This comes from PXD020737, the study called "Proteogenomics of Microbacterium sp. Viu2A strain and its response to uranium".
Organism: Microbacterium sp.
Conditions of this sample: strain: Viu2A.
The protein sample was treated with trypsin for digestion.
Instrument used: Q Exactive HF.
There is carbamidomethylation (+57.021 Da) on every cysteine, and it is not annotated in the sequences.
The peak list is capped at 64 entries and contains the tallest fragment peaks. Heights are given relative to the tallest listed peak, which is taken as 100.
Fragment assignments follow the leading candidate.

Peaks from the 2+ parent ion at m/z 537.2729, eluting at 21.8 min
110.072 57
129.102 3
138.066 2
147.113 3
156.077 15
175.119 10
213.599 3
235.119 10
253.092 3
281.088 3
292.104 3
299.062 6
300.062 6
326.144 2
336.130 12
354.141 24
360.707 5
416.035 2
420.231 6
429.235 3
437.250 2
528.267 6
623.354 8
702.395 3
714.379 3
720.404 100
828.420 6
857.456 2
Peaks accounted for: 175.119 = y1 | 437.250 = y3 | 623.354 = y5 | 720.404 = y6 | 360.707 = y6^2+ | 857.456 = y7 | 429.235 = y7^2+ | 354.141 = b3 | 702.395 = y6-18 | 336.130 = b3-18 | 326.144 = a3 | 528.267 = prec-18^2+ | 235.119 = internal HP | 253.092 = internal DH | 110.072 = imm H
Match: TDHPSVVYR
Probability correct: 0.99
Modifications: none
Molecular formula: C47H72N14O15
Monoisotopic mass: 1072.5302 Da
Mass error: +1.0 ppm
Intensity explained: 80%
Neutral mass: 1072.531 Da